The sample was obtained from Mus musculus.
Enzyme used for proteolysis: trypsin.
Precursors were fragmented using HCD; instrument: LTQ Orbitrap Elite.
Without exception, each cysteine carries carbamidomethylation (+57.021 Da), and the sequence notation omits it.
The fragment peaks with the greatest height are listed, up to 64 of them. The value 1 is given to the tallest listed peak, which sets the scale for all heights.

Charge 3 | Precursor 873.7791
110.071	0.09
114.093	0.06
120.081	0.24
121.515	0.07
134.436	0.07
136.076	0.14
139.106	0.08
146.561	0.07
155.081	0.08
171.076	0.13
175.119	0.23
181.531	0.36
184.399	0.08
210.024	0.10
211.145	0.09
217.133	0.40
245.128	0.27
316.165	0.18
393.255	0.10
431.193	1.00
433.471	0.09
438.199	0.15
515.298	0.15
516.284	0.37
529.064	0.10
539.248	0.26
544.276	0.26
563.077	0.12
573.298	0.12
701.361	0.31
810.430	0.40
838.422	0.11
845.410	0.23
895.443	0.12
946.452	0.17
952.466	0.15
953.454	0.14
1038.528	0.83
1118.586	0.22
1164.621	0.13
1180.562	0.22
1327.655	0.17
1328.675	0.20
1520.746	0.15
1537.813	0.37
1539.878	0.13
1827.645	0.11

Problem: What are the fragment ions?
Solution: y(1) +R at 175.12 | y(5) at 515.30 | y(7) +GE at 701.36 | y(8) +H at 838.42 | y(9) +N at 952.47 | y(11) +LV at 1164.62 | y(12) +Y at 1327.66 | y(14) +PL at 1537.81 | y(19)++ at 1038.53 | b(2) +PF at 245.13 | b(3) +A at 316.17 | b(4) +D at 431.19 | b(5) +I at 544.28 | a(2) at 217.13 | a(5) at 516.28 | int(GP) at 155.08 | int(IP) at 211.15 | int(PPNE) at 438.20 | int(PPNET) at 539.25 | imm H at 110.07 | imm F at 120.08 | imm Y at 136.08

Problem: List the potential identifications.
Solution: PFADIPPNETPLYLVNHGESGPVR
Estimated confidence: 0.99

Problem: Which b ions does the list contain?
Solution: b2, b3, b4 and b5.

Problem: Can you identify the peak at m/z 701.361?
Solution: Ion: y(7). m/z: 701.361. Corresponds to the last 7 residues (GESGPVR), charge 1+.

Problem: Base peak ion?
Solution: m/z 431.193 is assigned as b(4), that is, the first 4 residues (PFAD), charge 1+.

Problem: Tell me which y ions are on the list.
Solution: y1, y5, y7, y8, y9, y11, y12, y14 and y19.